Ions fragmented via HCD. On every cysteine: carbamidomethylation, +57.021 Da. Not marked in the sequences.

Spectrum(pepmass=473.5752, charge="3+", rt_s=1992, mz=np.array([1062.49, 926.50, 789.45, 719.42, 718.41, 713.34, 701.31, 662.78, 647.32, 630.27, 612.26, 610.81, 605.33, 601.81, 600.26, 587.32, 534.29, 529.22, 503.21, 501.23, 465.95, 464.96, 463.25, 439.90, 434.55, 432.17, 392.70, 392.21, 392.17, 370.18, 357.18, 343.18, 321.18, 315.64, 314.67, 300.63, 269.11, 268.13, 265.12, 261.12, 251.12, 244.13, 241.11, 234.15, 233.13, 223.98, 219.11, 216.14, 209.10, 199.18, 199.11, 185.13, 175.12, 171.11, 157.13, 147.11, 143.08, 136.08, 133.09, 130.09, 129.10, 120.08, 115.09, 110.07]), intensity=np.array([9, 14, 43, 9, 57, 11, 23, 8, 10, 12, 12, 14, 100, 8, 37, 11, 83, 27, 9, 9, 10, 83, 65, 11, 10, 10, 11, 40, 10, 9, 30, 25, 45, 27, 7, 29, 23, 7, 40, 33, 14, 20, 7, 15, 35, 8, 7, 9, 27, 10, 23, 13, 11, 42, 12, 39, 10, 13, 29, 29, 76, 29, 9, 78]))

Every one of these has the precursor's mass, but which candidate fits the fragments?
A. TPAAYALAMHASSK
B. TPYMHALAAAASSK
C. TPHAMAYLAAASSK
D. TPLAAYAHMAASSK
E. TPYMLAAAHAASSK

B. b and y ion matches: 6 for A, 15 for B, 8 for C, 7 for D and 8 for E.

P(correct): 99%
Peak assignments: 147.11 [y1 +K], 234.15 [y2 +S], 321.18 [y3 +S], 392.21 [y4 +A], 463.25 [y5 +A], 534.29 [y6 +A], 605.33 [y7 +A], 718.41 [y8 +L], 789.45 [y9 +A], 926.50 [y10 +H], 610.81 [y12^2 +YM], 199.11 [b2 +TP], 630.27 [b5 +YMH], 315.64 [b5^2], 701.31 [b6 +A], 129.10 [y1-18], 130.09 [y1-17], 216.14 [y2-18], 587.32 [y7-18], 601.81 [y12-18^2], 612.26 [b5-18], 171.11 [a2], 115.09 [internal AA-28], 143.08 [internal AA], 157.13 [internal AL-28], 185.13 [internal AL], 209.10 [internal HA], 233.13 [internal PY-28], 241.11 [internal MH-28], 261.12 [internal PY], 269.11 [internal MH], 392.17 [internal PYM], 432.17 [internal YMH], 503.21 [internal YMHA], 529.22 [internal PYMH], 600.26 [internal PYMHA], 713.34 [internal PYMHAL], 110.07 [H immonium], 136.08 [Y immonium]